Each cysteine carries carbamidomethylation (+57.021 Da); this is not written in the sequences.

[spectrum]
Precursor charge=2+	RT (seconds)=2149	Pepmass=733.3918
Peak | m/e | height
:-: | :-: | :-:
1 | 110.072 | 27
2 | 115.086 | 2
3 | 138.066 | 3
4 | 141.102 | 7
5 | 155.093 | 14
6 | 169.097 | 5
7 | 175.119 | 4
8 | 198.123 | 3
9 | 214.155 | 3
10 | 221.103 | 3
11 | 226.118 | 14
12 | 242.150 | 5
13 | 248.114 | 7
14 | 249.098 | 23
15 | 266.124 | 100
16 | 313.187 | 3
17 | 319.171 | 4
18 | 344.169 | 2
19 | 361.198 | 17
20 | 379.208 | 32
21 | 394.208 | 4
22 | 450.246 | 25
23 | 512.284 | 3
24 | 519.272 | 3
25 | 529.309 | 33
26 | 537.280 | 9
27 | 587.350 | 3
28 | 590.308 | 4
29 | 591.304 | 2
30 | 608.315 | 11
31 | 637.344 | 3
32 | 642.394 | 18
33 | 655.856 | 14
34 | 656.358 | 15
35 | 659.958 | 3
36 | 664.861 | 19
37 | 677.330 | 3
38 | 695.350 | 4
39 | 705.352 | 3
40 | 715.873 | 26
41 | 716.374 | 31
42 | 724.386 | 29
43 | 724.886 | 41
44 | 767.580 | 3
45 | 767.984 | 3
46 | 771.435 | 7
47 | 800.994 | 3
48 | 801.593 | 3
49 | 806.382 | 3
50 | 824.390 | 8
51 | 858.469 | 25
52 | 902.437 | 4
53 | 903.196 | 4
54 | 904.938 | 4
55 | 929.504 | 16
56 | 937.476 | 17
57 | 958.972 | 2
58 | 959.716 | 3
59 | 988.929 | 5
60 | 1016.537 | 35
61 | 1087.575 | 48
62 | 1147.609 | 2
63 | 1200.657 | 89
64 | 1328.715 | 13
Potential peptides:
#1 HQLASASELPLGSR (99%)
Modifications: none | Chemical formula: C62H104N20O21 | Calculated monoisotopic mass: 1464.7685 Da | Precursor mass error: +0.4 ppm | Neutral mass: 1464.769 Da | Residues the ladder does not order: P10-L11, G12-S13
Annotation:
y1 175.119
y3 319.171
y5 529.309
y6 642.394
y7 771.435
y8 858.469
y9 929.504
y10 1016.537
y11 1087.575
y12 1200.657
y13 1328.715
y13(2+) 664.861
b2 266.124
b3 379.208
b4 450.246
b5 537.280
b6 608.315
b7 695.350
b8 824.390
b9 937.476
b11 1147.609
y5-17 512.284
y13-18(2+) 655.856
b2-18 248.114
b2-17 249.098
b3-18 361.198
b5-18 519.272
b6-18 590.308
b7-18 677.330
b8-18 806.382
p-18(2+) 724.386
internal-QL-28 214.155
internal-QL 242.150
internal-QLA 313.187
H immonium 110.072
y13-18(2+) iso1 656.358
p-18(2+) iso1 724.886

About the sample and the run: Sample species: Homo sapiens. Frag. method: HCD.